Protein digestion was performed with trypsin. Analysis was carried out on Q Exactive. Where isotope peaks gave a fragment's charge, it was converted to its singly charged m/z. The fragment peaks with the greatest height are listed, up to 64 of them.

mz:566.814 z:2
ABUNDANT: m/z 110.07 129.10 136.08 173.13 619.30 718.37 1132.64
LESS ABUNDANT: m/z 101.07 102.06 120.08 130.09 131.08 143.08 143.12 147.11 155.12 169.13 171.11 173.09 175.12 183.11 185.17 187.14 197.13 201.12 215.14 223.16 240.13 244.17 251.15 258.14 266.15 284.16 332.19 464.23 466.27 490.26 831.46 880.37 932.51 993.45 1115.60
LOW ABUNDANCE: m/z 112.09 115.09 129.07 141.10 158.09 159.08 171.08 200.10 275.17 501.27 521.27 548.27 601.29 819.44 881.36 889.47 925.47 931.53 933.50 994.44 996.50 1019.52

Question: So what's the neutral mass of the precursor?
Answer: 1131.613 Da, from (m/z − 1.00728) × 2.

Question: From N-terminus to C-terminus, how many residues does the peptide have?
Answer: Residues: 12.

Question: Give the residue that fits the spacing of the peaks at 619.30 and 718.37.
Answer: The observed gap, 99.07, agrees with the residue mass of valine (V), 99.07.

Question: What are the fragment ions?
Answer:
- 147.11: y1
- 275.17: y3
- 332.19: y4
- 490.26: y6
- 619.30: y7
- 718.37: y8
- 831.46: y9
- 932.51: y10
- 201.12: b2
- 129.10: y1-H2O
- 130.09: y1-NH3
- 258.14: y3-NH3
- 601.29: y7-H2O
- 501.27: y11-H2O 2+
- 183.11: b2-H2O
- 284.16: b3-H2O
- 173.13: a2
- 102.06: immonium E

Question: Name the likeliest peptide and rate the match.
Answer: LSTIVEGTGGAK (confidence 0.99)

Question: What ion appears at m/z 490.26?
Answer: That peak, m/z 490.26, is y6: the last 6 residues (GTGGAK), charge 1+.

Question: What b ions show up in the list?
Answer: b2.

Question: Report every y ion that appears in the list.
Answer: y1, y3, y4, y6, y7, y8, y9 and y10.